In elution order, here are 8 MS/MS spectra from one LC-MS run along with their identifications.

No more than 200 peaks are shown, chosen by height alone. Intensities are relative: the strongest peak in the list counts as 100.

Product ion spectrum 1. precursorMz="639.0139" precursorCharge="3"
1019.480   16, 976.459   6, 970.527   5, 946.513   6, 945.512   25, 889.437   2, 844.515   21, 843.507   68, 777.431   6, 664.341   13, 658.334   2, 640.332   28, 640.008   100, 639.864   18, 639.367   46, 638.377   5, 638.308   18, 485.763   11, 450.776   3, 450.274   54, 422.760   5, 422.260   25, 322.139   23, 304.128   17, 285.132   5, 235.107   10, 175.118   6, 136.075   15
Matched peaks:
175.118 y1 +R
664.341 y6
777.431 y7 +L
945.512 y9 +PA
658.334 b6
970.527 b9 +IAQ
485.763 b9²⁺
946.513 y9 13C
First choice: AAQHLHIAQPALSMAVTR [probable, 90%]
Modified residues: none; Calculated mass: 1914.0258 Da; Matched intensity: 13%; Organism: Pseudomonas putida

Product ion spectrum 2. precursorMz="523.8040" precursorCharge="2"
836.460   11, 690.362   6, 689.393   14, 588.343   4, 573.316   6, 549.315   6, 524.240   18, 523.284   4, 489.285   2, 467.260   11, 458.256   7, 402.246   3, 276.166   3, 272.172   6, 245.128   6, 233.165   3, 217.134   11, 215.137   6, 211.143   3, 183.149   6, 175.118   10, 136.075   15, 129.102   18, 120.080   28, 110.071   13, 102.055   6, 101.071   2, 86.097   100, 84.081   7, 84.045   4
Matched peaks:
175.118 y1 +R
402.246 y3 +IN
489.285 y4 +S
588.343 y5 +V
689.393 y6 +T
836.460 y7 +F
467.260 y8²⁺ +P
211.143 b2 +LP
458.256 y8-H2O²⁺
183.149 a2
217.134 internal PF-CO
245.128 internal PF
86.097 imm(L/I)
120.080 imm(F)
First choice: LPFTVSINR [probable, 85%]; alternatively LPFTVSLNR [unlikely, 15%]
The I/L forms fit the peaks equally well.
Modified residues: none; Calculated mass: 1045.5920 Da; Matched intensity: 64%; Organism: Pseudomonas putida

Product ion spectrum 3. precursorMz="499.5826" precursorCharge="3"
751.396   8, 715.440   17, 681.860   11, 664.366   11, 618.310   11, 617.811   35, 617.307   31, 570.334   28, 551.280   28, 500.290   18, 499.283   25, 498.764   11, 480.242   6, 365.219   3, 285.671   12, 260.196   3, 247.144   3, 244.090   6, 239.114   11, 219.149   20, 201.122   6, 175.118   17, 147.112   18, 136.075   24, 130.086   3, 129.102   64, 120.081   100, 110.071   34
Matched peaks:
147.112 y1 +K
365.219 y3 +AF
480.242 y4 +D
551.280 y5 +A
664.366 y6 +L
751.396 y7 +S
247.144 b2 +VF
129.102 y1-H2O
130.086 y1-NH3
219.149 a2
201.122 internal SL
244.090 internal QD
120.081 imm(F)
First choice: VFQDQQSLADAFK [confident, 99%]
Modified residues: none; Calculated mass: 1495.7307 Da; Matched intensity: 49%; Organism: Pseudomonas putida

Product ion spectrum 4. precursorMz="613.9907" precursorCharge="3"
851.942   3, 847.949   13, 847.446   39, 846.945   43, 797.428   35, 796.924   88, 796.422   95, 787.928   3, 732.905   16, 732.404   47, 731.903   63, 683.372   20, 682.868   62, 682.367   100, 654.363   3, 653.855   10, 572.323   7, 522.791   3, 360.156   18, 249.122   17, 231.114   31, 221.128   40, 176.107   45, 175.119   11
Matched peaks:
175.119 y1 +R
522.791 y9²⁺
572.323 y10²⁺ +V
653.855 y11²⁺ +Y
682.367 y12²⁺ +G
731.903 y13²⁺ +V
796.422 y14²⁺ +E
846.945 y15²⁺ +T
249.122 b2 +FT
231.114 b2-H2O
360.156 b3-H2O
221.128 a2
682.868 y12²⁺ 13C
683.372 y12²⁺ 13C2
732.404 y13²⁺ 13C
732.905 y13²⁺ 13C2
796.924 y14²⁺ 13C
797.428 y14²⁺ 13C2
847.446 y15²⁺ 13C
847.949 y15²⁺ 13C2
First choice: FTEVGYVGRDVESIIR [confident, 99%]
Modified residues: none; Calculated mass: 1838.9527 Da; Matched intensity: 93%; Organism: Pseudomonas putida

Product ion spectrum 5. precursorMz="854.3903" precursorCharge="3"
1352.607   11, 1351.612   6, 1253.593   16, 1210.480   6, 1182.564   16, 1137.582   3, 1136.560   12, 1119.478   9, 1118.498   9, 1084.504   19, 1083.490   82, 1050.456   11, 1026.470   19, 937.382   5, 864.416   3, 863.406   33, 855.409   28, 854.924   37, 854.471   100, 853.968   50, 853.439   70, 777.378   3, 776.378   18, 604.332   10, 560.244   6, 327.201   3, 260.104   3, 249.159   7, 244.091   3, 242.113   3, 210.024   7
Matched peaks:
604.332 y5
776.378 y7 +GD
863.406 y8 +S
1026.470 y9 +Y
1083.490 y10 +G
1182.564 y11 +V
1253.593 y12 +A
249.159 a2
260.104 internal C[+57.0215]V
327.201 internal VAVG
777.378 y7 13C
864.416 y8 13C
First choice: YIGDMANGNIC[+57.0215]VAVGYSGDLEQSK [probable, 90%]
Modified residues: carbamidomethylation on C11; Calculated mass: 2560.1574 Da; Matched intensity: 35%; Organism: Pseudomonas putida

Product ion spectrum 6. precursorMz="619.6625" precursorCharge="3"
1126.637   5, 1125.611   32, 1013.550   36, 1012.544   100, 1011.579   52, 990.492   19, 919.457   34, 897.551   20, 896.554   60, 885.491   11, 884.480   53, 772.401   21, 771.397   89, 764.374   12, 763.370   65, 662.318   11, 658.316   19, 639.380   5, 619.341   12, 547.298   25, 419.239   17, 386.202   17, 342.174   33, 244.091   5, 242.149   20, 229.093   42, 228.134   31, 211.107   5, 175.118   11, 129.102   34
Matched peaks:
175.118 y1 +R
419.239 y3 +PF
547.298 y4 +Q
662.318 y5 +D
763.370 y6 +T
919.457 y8 +GV
990.492 y9 +A
229.093 b2 +NN
342.174 b3 +L
639.380 b6 +ILA
228.134 internal AGV
764.374 y6 13C
First choice: NNLILAPMAGVTDQPFR [confident, 99%]
Modified residues: none; Calculated mass: 1855.9615 Da; Matched intensity: 34%; Organism: Pseudomonas putida

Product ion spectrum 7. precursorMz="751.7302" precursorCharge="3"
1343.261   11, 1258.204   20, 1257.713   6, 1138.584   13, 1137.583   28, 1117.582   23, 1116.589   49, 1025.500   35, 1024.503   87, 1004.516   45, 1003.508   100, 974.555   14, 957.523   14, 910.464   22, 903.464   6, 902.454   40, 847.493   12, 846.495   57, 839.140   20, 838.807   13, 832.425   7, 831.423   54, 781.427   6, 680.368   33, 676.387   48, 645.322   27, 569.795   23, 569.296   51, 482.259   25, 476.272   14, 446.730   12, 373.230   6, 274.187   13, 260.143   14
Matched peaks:
482.259 y4
645.322 y5 +Y
831.423 y7 +SV
902.454 y8 +A
1003.508 y9 +T
1116.589 y10 +L
680.368 b6
781.427 b7 +T
910.464 b8 +E
1024.503 b9 +N
1137.583 b10 +L
569.296 b10²⁺
446.730 b8-H2O²⁺
569.795 b10²⁺ 13C
832.425 y7 13C
903.464 y8 13C
1004.516 y9 13C
1025.500 b9 13C
1138.584 b10 13C
First choice: HQSLTLTENLLTASVYSFTK [confident, 99%]
Modified residues: none; Calculated mass: 2252.1689 Da; Matched intensity: 70%; Organism: Pseudomonas putida

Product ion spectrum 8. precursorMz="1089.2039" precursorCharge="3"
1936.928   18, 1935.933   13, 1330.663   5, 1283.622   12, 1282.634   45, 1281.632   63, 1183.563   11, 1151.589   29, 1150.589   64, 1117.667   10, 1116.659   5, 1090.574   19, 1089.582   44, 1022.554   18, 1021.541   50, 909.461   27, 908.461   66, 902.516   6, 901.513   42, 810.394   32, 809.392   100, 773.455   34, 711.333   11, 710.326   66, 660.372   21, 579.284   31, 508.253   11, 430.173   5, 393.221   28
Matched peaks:
393.221 y3 +AFR
508.253 y4 +D
579.284 y5 +A
710.326 y6 +M
809.392 y7 +V
908.461 y8 +V
1021.541 y9 +L
1150.589 y10 +E
1281.632 y11 +M
1935.933 y17
660.372 b6
773.455 b7 +I
901.513 b8 +Q
1330.663 b12
430.173 internal PTC[+57.0215]A
711.333 y6 13C
810.394 y7 13C
902.516 b8 13C
909.461 y8 13C
1151.589 y10 13C
1282.634 y11 13C
1936.928 y17 13C
First choice: GKDVFIIQPTC[+57.0215]APTNDNLMELVVMADAFR [probable, 90%]
Modified residues: carbamidomethylation on C11; Calculated mass: 3264.5981 Da; Matched intensity: 87%; Organism: Pseudomonas putida

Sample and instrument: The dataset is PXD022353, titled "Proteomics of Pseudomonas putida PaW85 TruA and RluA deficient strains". Organism of origin: Pseudomonas putida KT2440. Cleaved with trypsin. Mass spectrometer used: LTQ Orbitrap XL.